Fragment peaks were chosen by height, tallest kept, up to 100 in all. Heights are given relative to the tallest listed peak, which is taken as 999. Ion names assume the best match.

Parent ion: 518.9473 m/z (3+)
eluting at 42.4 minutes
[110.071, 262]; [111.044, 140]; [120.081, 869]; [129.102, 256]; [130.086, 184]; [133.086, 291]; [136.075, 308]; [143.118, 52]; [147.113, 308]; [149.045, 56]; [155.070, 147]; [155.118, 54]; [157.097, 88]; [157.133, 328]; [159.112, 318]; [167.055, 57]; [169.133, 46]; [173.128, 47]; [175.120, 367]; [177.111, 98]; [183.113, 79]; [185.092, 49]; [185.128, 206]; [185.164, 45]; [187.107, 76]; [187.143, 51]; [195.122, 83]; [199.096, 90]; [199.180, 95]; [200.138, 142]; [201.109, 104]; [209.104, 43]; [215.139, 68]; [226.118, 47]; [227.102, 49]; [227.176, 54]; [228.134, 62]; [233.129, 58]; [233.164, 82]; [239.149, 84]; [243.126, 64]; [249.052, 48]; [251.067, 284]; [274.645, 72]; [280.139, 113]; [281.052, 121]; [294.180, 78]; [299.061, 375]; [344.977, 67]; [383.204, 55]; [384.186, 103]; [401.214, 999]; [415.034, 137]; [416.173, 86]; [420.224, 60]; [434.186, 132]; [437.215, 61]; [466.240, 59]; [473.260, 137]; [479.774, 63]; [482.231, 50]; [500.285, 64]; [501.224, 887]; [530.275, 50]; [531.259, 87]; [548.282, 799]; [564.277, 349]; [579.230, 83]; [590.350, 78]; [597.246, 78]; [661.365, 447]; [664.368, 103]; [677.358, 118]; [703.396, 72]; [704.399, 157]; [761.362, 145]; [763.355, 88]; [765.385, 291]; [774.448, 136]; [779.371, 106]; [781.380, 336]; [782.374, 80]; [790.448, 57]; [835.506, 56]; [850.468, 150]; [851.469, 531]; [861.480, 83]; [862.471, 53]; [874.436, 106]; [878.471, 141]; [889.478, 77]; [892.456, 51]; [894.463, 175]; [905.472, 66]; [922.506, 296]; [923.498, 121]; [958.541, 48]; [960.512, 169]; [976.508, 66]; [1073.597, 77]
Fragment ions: 175.120 (y1), 401.214 (y3), 201.109 (y3++), 548.282 (y4), 274.645 (y4++), 661.365 (y5), 774.448 (y6), 889.478 (y7), 960.512 (y8), 1073.597 (y9), 187.107 (b2), 482.231 (b5), 781.380 (b8), 894.463 (b9), 383.204 (y3-H2O), 384.186 (y3-NH3), 530.275 (y4-H2O), 531.259 (y4-NH3), 159.112 (a2), 110.071 (imm. H), 120.081 (imm. F)
Top candidate: SVAAH[Oxidation]LADIIFPER, probability 70%
Precursor neutral mass: 1553.820 Da

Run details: The proteins underwent trypsin digestion. The fragmentation method was HCD, and the measurements were made on Orbitrap Fusion.